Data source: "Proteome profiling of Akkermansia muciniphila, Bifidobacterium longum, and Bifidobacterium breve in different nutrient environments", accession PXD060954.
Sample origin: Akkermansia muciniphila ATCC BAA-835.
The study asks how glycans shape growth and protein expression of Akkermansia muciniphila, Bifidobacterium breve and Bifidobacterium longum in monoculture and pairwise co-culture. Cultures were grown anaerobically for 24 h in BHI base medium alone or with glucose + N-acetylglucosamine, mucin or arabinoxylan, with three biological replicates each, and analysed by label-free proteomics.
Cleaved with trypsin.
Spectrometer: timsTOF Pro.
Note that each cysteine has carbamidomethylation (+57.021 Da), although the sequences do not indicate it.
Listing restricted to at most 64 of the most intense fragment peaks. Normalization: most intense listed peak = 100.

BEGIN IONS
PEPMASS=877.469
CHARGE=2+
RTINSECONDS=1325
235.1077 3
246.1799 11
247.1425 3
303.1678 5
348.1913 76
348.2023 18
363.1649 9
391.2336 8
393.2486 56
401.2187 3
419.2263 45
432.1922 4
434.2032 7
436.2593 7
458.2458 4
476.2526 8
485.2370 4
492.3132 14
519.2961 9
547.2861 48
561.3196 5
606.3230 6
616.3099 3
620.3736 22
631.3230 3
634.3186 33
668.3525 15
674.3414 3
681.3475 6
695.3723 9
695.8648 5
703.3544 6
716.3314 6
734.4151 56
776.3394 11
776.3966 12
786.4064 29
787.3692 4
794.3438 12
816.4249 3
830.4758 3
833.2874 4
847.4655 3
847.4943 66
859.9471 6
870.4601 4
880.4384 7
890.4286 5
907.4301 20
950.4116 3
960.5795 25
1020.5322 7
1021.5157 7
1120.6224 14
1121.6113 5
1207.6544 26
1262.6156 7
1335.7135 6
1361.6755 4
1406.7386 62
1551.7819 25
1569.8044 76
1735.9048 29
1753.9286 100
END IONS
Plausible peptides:
1. ALYAQSCLLNQVFVK	99%
PTMs: only the fixed ones | Calculated mass: 1752.9233 Da | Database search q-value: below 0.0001 | Source protein: Elongation factor Ts (tsf, B2UPX5) | Protein's organism: Akkermansia muciniphila | Measured neutral mass: 1752.923 Da | Order taken from the database: A1-L2, V14-K15
Peak identities: int YA (235.11), y2 (246.18), int VF (247.14), b3 (348.19), int YAQ (363.16), a4 (391.23), y3 (393.25), b4-18 (401.22), b4 (419.23), y4 (492.31), b5 (547.29), a6 (606.32), b6-18 (616.31), y5 (620.37), b6 (634.32), y11^2 (668.35), y12-17^2 (695.37), y6 (734.42), b7-18 (776.34), y13-18^2 (776.40), b7 (794.34), y7-17 (830.48), y7 (847.49), b8 (907.43), y8 (960.58), b9 (1020.53), y9 (1120.62), y10 (1207.65), b11 (1262.62), y11 (1335.71), b12 (1361.68), y12 (1406.74), y13-18 (1551.78), y13 (1569.80), precursor (1753.93)